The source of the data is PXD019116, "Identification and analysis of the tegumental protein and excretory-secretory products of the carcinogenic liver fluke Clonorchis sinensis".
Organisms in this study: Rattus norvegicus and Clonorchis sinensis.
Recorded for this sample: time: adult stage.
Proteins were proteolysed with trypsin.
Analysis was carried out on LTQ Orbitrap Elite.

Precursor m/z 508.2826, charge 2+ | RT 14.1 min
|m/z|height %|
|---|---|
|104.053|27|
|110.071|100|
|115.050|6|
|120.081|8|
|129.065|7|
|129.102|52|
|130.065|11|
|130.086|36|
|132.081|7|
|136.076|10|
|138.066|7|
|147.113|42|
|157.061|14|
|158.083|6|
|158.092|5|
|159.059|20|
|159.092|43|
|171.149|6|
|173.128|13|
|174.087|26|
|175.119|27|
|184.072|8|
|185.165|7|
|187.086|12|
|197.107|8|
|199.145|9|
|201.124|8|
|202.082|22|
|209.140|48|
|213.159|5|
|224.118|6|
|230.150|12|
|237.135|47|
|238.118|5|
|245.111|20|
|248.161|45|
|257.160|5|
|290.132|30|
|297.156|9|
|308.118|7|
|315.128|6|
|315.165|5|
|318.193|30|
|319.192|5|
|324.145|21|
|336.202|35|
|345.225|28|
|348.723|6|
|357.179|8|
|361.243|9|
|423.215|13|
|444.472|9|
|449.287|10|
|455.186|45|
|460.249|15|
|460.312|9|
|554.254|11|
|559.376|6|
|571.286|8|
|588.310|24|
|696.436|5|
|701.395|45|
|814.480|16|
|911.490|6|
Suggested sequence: NSILQDAVR
Probability correct: 0.99
Next best: none found
Mods: none
Elemental formula: C42H74N14O15
Calculated monoisotopic mass: 1014.5458 Da
Precursor mass error: +4.8 ppm
Backbone bonds with an ion: 6 of 8
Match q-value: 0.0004
Measured neutral mass: 1014.551 Da
Order taken from the database: N1-S2, A7-V8
Peaks accounted for: 158.092 y1-NH3, 174.087 a2, 175.119 y1, 184.072 b2-H2O, 202.082 b2, 257.160 y2-NH3, 297.156 b3-H2O, 315.128 QDA internal, 315.165 b3, 345.225 y3, 357.179 LQD internal, 460.249 y4, 571.286 y5-NH3, 588.310 y5, 701.395 y6, 814.480 y7